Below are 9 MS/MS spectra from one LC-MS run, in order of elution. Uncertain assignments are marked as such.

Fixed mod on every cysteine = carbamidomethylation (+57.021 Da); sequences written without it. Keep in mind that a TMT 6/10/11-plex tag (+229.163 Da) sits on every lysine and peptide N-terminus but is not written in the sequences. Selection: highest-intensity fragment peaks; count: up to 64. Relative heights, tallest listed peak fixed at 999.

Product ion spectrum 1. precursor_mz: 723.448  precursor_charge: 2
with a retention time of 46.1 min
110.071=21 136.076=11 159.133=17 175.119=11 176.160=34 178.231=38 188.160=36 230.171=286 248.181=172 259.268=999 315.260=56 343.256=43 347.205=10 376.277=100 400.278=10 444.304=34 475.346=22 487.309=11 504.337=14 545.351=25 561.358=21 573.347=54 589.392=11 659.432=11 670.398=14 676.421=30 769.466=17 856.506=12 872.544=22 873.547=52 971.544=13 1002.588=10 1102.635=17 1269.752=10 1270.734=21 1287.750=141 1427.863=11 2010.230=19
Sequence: LTEPVSNVK isolated at M+1
Probability: 0.99
Not ruled out: none found
Mods: only the fixed ones
Bonds covered: 8 of 8
Labelled peaks: tag ion = 230.171; y(1) = 376.277; a(1) = 315.260; b(3) = 573.347; y(6) iso1 = 873.547; b(1) = 343.256; b(2) = 444.304; y(4) = 676.421; a(3) = 545.351; y(2) = 475.346; y(6) = 872.544; y(8) = 1102.635; b(5) = 769.466; b(4) = 670.398; b(6) = 856.506; y(3) = 589.392

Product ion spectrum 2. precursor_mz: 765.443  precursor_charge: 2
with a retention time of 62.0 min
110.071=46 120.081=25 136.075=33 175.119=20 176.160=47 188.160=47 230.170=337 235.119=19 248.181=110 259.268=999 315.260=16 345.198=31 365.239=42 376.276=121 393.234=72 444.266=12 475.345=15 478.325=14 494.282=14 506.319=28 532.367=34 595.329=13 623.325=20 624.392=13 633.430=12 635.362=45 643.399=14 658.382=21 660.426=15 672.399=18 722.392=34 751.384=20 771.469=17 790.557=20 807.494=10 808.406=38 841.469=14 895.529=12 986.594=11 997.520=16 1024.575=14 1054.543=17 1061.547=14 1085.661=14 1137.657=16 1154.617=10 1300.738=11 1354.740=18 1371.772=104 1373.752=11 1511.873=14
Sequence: YLESFQGVK isolated at M+1
Probability: 0.99
Not ruled out: none found
Mods: only the fixed ones
Bonds covered: 8 of 8
Labelled peaks: tag ion = 230.170; y(1) = 376.276; b(1) = 393.234; b(3) = 635.362; a(1) = 365.239; b(4) = 722.392; y(3) = 532.367; Imm-Y = 136.075; b(2) = 506.319; Imm-F = 120.081; b(7) = 1054.543; b(6) = 997.520; y(2) = 475.345; y(4) = 660.426; a(2) = 478.325; y(4)-17 = 643.399; y(5) = 807.494

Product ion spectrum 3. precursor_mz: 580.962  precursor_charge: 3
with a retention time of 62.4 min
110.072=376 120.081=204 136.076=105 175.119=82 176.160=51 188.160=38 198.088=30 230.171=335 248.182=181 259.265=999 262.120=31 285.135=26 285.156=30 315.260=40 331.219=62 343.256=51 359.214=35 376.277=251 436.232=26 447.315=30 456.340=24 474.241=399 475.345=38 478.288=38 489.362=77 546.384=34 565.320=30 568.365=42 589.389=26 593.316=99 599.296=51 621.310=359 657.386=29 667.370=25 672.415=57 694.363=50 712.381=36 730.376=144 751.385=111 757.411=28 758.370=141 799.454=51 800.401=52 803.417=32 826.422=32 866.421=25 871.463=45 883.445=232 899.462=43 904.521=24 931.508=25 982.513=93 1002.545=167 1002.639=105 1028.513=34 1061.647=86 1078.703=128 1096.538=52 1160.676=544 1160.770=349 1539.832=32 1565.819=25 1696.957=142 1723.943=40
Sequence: EDFHVGNLYFNR isolated at M+1
Probability: 0.99
Not ruled out: none found
Mods: only the fixed ones
Bonds covered: 10 of 11
Labelled peaks: b(2) = 474.241; Imm-H = 110.072; b(3) = 621.310; tag ion = 230.171; y(7) = 883.445; Imm-F = 120.081; a(4) = 730.376; b(4) = 758.370; Imm-Y = 136.076; a(3) = 593.316; y(8) = 982.513; y(1) = 175.119; a(1) = 331.219; y(4) = 599.296; y(5) = 712.381; b(1) = 359.214; y(6) = 826.422; internal-GNL = 285.156; y(3) = 436.232; y(7)-17 = 866.421

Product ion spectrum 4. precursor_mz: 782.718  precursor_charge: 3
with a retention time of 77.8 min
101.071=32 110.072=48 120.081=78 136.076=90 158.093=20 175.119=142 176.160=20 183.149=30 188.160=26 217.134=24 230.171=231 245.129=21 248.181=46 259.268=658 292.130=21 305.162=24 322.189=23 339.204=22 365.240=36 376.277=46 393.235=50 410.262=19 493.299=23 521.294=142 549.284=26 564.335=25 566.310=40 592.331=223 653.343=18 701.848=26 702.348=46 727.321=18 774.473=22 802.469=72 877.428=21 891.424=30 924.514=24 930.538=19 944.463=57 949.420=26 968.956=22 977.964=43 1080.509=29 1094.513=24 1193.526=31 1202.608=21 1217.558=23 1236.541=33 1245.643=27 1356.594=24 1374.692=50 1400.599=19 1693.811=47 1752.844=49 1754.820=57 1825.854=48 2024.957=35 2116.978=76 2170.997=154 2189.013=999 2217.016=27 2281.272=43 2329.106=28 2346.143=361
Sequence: YQAPIQYSAEYQSPFFR and a sodium ion in place of a proton (+21.982 Da), position not fixed by the fragments
Probability: 0.90
Not ruled out: none found
Labelled peaks: precursor = 2346.143; tag ion = 230.171; b(3) = 592.331; b(2) = 521.294; y(1) = 175.119; Imm-Y = 136.076; Imm-F = 120.081; b(5) = 802.469; y(14) = 1754.820; y(7) = 944.463; b(1) = 393.235; y(15) = 1825.854; b(12) = 1693.811; y(4) = 566.310; a(1) = 365.240; b(15) = 2024.957; y(10)-17 = 1236.541; Imm-Q = 101.071; y(4)-17 = 549.284; a(3) = 564.335; y(2)-17 = 305.162; y(2) = 322.189; a(2) = 493.299; internal-PIQ = 339.204; a(5) = 774.473; y(16)-17^2 = 968.956; y(1)-17 = 158.093; y(5) = 653.343

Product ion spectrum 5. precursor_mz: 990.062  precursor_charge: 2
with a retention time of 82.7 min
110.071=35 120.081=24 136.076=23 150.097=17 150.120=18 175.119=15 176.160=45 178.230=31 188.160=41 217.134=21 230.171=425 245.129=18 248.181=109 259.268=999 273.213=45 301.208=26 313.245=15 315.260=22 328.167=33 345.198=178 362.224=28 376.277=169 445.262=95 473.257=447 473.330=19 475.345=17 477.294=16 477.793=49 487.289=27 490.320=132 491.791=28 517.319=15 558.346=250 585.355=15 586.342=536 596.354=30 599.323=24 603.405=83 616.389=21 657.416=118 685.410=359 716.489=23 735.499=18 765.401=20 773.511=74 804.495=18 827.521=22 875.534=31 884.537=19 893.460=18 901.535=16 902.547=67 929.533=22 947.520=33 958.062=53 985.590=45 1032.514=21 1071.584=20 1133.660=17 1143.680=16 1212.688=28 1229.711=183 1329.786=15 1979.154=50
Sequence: DQLVPFM(+15.99)EGLLNK isolated at M+1
Probability: 0.99
Not ruled out: none found
Mods: oxidation on M7
Bonds covered: 11 of 12
Labelled peaks: b(3) = 586.342; b(2) = 473.257; tag ion = 230.171; b(4) = 685.410; a(3) = 558.346; y(9)-64 = 1229.711; b(1) = 345.198; y(1) = 376.277; y(2) = 490.320; a(4) = 657.416; a(2) = 445.262; y(3) = 603.405; y(5) = 773.511; y(6) = 902.547; y(7)-64 = 985.590; Imm-F = 120.081; y(4) = 716.489; b(6) = 929.533; internal-PF-28 = 217.134; y(6)-18 = 884.537; internal-PF = 245.129; a(6) = 901.535

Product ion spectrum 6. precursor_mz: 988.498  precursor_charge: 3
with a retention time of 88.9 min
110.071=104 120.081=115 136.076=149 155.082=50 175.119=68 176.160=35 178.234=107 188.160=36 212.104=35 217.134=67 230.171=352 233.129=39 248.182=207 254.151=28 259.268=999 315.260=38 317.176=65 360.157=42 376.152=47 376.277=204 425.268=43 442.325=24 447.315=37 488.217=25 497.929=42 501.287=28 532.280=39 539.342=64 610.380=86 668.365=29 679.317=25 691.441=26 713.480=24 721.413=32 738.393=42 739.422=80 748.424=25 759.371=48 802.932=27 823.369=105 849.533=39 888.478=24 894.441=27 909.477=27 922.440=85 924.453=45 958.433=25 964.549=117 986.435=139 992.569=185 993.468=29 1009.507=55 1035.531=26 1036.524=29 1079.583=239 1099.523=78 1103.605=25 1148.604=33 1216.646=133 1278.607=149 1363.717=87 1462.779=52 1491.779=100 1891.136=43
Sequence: ACAM(+15.99)SGYLLGVN(+0.98)PFDQPGVEAYK isolated at M+1
Probability: 0.65
Not ruled out: ACAM(+15.99)SGYLLGVNPFDQPGVEAYK isolated at M+2 (confidence 0.15); ACAM(+15.99)SGYLLGVNPFDQ(+0.98)PGVEAYK isolated at M+1 (confidence 0.10)
The 1 Da shift has two readings: isotope or deamidation.
Labelled peaks, taking the likeliest candidate: tag ion = 230.171; y(1) = 376.277; y(7) = 992.569; Imm-Y = 136.076; b(7) = 986.435; Imm-F = 120.081; b(6) = 823.369; y(3) = 610.380; b(7)-64 = 922.440; y(4) = 739.422; b(8) = 1099.523; y(2) = 539.342; b(6)-64 = 759.371; internal-N(+0.98)PF = 360.157; b(3) = 532.280; b(9)-64 = 1148.604; y(4)-18 = 721.413; internal-PGV = 254.151; internal-PFDQ = 488.217; a(7) = 958.433; b(4) = 679.317; y(8)-17 = 1103.605

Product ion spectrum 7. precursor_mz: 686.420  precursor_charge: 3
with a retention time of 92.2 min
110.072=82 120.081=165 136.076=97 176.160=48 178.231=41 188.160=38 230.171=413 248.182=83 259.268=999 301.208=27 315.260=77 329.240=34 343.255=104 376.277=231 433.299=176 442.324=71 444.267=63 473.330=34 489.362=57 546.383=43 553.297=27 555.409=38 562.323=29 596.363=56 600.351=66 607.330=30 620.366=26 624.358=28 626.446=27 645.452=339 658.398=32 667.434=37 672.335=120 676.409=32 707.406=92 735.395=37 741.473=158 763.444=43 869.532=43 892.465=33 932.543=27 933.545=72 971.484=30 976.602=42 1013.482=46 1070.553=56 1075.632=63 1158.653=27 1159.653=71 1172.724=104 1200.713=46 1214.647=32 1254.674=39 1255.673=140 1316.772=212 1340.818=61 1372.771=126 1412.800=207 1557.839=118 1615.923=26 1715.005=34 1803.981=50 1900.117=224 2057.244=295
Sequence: IVIADAGLPVPDGVLK + a sodium ion in place of a proton (+21.982 Da) (site open)
Probability: 0.90
Not ruled out: none found
Labelled peaks: tag ion = 230.171; y(4) = 645.452; precursor = 2057.244; y(1) = 376.277; y(11) = 1316.772; b(12) = 1412.800; b(5) = 741.473; b(1) = 343.255; y(12)-18^2 = 707.406; a(1) = 315.260; b(2) = 442.324; y(8) = 1075.632; y(2) = 489.362; b(7) = 869.532; b(3) = 555.409; y(15) = 1715.005; b(4) = 626.446; y(14) = 1615.923

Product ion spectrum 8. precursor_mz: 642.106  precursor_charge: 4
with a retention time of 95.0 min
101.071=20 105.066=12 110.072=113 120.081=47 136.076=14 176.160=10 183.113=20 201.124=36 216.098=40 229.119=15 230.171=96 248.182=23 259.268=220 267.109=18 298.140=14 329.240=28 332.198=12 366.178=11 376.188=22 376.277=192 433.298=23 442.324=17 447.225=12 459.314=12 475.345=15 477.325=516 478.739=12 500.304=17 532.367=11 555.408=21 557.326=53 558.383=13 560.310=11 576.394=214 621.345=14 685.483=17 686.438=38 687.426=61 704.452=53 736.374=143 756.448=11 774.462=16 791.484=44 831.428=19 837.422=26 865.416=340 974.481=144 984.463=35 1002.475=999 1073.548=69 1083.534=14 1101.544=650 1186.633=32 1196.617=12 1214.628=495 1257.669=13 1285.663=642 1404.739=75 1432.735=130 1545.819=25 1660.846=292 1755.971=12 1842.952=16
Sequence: VYEDEHVLAFLDISQVTK isolated at M+1
Probability: 0.99
Not ruled out: none found
Mods: only the fixed ones
Bonds covered: 16 of 17
Labelled peaks: b(6) = 1002.475; b(7) = 1101.544; b(9) = 1285.663; y(2) = 477.325; b(8) = 1214.628; b(5) = 865.416; b(12) = 1660.846; y(3) = 576.394; y(1) = 376.277; a(6) = 974.481; b(4) = 736.374; b(10) = 1432.735; Imm-H = 110.072; tag ion = 230.171; a(10) = 1404.739; a(7) = 1073.548; y(4)-17 = 687.426; y(4) = 704.452; Imm-F = 120.081; y(5) = 791.484; internal-SQ = 216.098; y(4)-18 = 686.438; internal-IS = 201.124; b(6)-18 = 984.463; a(8) = 1186.633; b(1) = 329.240; a(5) = 837.422; b(11) = 1545.819; internal-FLD = 376.188; internal-IS-18 = 183.113; Imm-Q = 101.071; internal-EH = 267.109; y(5)-17 = 774.462; b(14)-18 = 1842.952; internal-LD = 229.119; Imm-Y = 136.076; b(7)-18 = 1083.534; b(3) = 621.345; a(9) = 1257.669; y(3)-18 = 558.383; b(8)-18 = 1196.617; y(2)-18 = 459.314; internal-AFLD = 447.225; internal-LAF = 332.198; internal-EHV = 366.178

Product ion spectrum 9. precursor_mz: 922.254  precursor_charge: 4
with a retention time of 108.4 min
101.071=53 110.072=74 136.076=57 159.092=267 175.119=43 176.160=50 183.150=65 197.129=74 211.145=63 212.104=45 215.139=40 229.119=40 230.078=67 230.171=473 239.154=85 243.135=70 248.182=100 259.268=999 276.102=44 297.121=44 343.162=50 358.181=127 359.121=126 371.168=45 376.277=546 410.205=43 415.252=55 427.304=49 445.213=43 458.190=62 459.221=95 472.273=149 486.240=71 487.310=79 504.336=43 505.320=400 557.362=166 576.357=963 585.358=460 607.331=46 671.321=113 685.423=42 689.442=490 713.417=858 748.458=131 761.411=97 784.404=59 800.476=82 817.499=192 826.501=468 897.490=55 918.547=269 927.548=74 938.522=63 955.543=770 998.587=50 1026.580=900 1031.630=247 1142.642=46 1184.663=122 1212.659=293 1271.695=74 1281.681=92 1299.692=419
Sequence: GQGIQLEAWSPLM(+15.99)QGQLLDNEVLTQIAEK isolated at M+2
Probability: 0.90
Not ruled out: none found
Mods: oxidation on M13
Bonds covered: 16 of 28
Labelled peaks: y(3) = 576.357; b(8) = 1026.580; b(5) = 713.417; b(7) = 955.543; y(1) = 376.277; y(4) = 689.442; tag ion = 230.171; b(6) = 826.501; b(4) = 585.358; b(10) = 1299.692; y(2) = 505.320; b(9) = 1212.659; y(6) = 918.547; Imm-W = 159.092; y(7) = 1031.630; y(5) = 817.499; a(4) = 557.362; b(3) = 472.273; internal-PLM(+15.99) = 358.181; internal-DNE = 359.121; a(9) = 1184.663; internal-PLM(+15.99)QGQ = 671.321; b(10)-18 = 1281.681; y(5)-17 = 800.476; y(2)-18 = 487.310; internal-LT-18 = 197.129; a(10) = 1271.695; a(7) = 927.548; internal-PLM(+15.99)Q = 486.240; internal-LE = 243.135; internal-DN = 230.078; internal-PL-28 = 183.150; internal-PL = 211.145; b(7)-17 = 938.522; internal-DNEV = 458.190; b(2) = 415.252; Imm-Q = 101.071; internal-LDN = 343.162; a(8) = 998.587; internal-M(+15.99)Q = 276.102; internal-SPLM(+15.99) = 445.213; a(5) = 685.423; internal-LD = 229.119; internal-LT = 215.139

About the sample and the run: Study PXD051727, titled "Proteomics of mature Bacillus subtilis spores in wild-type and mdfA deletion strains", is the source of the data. Biological source: Bacillus subtilis PY79. Sample details: strain: PY79; material: mature spores; extract: high pH reversed-phase peptide fraction; fraction: 5. Proteins were cut into peptides with trypsin. Note that the instrument was Orbitrap Fusion.